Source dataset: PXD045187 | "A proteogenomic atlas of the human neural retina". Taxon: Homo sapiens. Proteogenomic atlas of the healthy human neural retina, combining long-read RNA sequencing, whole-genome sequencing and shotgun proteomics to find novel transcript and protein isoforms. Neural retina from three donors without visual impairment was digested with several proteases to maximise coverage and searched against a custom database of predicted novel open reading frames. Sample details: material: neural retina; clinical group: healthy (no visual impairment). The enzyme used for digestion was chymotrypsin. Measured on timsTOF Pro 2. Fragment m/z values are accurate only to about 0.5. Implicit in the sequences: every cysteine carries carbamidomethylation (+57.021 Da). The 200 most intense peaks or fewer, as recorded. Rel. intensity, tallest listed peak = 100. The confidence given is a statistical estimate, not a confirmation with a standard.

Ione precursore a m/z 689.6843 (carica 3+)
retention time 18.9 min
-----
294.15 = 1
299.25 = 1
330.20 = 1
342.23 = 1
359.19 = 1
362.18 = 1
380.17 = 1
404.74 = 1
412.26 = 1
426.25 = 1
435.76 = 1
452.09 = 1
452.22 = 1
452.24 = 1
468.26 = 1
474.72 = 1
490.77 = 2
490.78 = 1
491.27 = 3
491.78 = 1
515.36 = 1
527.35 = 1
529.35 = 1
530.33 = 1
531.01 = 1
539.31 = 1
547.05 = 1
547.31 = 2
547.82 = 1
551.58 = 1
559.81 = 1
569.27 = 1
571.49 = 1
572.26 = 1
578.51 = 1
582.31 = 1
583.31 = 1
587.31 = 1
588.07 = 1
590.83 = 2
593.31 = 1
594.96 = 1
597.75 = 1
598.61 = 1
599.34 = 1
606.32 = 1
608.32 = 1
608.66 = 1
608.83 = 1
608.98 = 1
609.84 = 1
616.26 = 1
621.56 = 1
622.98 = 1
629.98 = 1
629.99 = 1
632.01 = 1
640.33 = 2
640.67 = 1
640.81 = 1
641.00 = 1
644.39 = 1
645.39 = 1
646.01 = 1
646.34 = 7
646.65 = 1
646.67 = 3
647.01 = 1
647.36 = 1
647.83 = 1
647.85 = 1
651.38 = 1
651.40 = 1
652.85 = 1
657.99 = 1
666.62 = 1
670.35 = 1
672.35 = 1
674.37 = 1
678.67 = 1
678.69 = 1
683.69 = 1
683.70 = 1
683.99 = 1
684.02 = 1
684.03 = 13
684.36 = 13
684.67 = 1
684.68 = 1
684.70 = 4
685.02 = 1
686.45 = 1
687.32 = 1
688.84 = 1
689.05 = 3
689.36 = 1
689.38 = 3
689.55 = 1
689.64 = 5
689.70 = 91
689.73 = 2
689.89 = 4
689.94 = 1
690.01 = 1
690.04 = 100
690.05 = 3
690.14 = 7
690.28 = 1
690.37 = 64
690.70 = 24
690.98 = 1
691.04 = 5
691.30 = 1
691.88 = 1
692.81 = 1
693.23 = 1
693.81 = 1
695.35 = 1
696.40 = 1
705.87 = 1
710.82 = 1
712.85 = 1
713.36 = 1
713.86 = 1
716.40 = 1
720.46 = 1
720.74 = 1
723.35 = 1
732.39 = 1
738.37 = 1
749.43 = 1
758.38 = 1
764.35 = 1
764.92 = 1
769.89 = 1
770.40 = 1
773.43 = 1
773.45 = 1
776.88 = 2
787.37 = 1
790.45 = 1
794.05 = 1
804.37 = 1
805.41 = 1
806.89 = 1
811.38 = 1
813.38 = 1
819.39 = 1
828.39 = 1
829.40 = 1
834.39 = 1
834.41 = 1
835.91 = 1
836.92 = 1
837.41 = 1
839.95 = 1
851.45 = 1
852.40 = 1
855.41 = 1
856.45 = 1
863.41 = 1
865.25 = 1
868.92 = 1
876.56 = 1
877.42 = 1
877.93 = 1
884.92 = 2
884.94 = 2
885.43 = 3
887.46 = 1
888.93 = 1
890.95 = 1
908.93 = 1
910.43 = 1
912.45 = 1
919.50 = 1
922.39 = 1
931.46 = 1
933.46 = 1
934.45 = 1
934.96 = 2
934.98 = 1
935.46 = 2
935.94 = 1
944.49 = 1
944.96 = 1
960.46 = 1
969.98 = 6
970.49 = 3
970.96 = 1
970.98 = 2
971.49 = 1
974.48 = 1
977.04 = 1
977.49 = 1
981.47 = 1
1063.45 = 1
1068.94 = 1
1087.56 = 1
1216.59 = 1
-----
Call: KAVTEQGHELSNEERNLL
How sure: 0.99
Formula: C86H143N27O32; Backbone bonds with an ion: 13 of 17; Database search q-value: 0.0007; Source protein: 14-3-3 protein beta/alpha (YWHAB, P31946); Residues: 29-46; Organism: Homo sapiens; Observed mass: 2066.031 Da
Identified fragments:
359.19  y3
515.36  y4
644.39  y5
773.45  y6
887.46  y7
974.48  y8
1087.56  y9
1216.59  y10
769.89  y13^2
885.43  y15^2
934.96  y16^2
969.98  y17^2
299.25  b3
529.35  b5
851.45  b8
490.77  b9^2
547.31  b10^2
590.83  b11^2
776.88  b14^2
646.34  b17^3
684.03  p-H2O^3
645.39  y5 isotope